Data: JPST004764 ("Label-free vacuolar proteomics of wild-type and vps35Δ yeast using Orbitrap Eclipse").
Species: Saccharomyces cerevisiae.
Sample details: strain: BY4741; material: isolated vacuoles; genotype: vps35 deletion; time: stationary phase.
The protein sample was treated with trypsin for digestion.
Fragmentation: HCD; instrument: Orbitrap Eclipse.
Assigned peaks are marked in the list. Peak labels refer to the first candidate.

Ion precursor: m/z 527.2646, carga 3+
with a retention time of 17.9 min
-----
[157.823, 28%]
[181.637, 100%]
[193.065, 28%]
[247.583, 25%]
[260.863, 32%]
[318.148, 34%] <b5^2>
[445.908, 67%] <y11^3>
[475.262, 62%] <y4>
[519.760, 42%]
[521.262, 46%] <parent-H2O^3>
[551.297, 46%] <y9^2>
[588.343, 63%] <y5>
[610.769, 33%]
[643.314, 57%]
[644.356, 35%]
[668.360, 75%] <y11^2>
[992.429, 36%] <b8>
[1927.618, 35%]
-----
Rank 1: EDPHRDEIINSVR 90%
Molecular formula: C65H106N22O24 | Calculated mass: 1578.7750 Da | Explained intensity: 51% | Backbone bonds with an ion: 5 of 12 | Source protein: Vacuolar amino acid transporter 4 (AVT4, P50944) | Protein positions: 78-90 | Precursor neutral mass: 1578.772 Da